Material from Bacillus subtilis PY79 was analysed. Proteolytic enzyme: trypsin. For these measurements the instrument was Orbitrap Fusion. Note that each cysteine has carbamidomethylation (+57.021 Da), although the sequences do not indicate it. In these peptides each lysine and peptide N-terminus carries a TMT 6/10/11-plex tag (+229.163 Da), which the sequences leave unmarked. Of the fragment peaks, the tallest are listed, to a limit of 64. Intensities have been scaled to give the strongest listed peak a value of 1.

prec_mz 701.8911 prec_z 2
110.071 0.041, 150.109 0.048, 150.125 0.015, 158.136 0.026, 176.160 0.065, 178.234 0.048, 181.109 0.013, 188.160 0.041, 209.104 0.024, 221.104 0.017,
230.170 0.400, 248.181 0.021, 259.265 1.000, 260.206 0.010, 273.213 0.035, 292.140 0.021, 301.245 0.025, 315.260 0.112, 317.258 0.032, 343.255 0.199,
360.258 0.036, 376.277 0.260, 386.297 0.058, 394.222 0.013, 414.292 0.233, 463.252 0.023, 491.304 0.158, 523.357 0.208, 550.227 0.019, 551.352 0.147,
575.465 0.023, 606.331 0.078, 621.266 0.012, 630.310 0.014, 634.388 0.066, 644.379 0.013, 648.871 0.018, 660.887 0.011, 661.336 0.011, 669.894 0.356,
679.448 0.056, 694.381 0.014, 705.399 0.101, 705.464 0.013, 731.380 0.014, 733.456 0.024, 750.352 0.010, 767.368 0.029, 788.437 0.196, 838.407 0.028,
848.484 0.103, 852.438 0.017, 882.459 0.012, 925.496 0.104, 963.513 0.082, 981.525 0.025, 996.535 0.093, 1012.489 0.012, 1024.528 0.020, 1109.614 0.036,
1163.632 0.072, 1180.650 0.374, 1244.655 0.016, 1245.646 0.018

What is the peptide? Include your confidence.
LAHM[Oxidation]VDDK
How sure: 99%

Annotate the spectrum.
110.071,H immonium
230.170,cleaved tag
315.260,a1
343.255,b1
376.277,y1
386.297,a2
414.292,b2
491.304,y2
523.357,a3
551.352,b3
606.331,y3
634.388,b4-CH4SO
669.894,prec-CH4SO++
705.399,y4
733.456,b5-CH4SO
788.437,y5-CH4SO
848.484,b6-CH4SO
852.438,y5
925.496,y6-CH4SO
963.513,b7-CH4SO
996.535,y7-CH4SO

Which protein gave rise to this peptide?
DNA-directed RNA polymerase subunit beta (rpoB, P37870), residues 1040 to 1047.

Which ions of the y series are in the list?
y1, y2, y3, y4 and y5.